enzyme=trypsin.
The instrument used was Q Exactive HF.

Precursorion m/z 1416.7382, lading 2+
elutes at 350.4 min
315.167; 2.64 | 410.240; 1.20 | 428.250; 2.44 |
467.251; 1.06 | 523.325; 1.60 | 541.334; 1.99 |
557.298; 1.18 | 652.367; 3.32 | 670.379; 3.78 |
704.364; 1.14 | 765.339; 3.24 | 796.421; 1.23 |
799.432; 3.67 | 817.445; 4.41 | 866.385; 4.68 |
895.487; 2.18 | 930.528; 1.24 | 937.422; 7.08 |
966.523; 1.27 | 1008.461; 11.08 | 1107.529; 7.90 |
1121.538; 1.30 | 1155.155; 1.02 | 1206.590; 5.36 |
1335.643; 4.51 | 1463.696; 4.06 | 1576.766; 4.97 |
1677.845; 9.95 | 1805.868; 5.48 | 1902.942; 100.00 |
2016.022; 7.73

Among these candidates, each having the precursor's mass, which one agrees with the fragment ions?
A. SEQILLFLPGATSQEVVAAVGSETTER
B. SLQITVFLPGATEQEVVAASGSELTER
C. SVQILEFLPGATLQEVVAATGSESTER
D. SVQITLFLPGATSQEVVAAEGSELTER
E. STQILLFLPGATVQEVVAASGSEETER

Option: C; peptide: SVQILEFLPGATLQEVVAATGSESTER.

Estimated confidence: 99%
Fragment annotation:
315.167 → b3
410.240 → b4-H2O
428.250 → b4
523.325 → b5-H2O
541.334 → b5
652.367 → b6-H2O
670.379 → b6
765.339 → y7
799.432 → b7-H2O
817.445 → b7
866.385 → y8
930.528 → b8
937.422 → y9
1008.461 → y10
1107.529 → y11
1206.590 → y12
1335.643 → y13
1463.696 → y14
1902.942 → y19
2016.022 → y20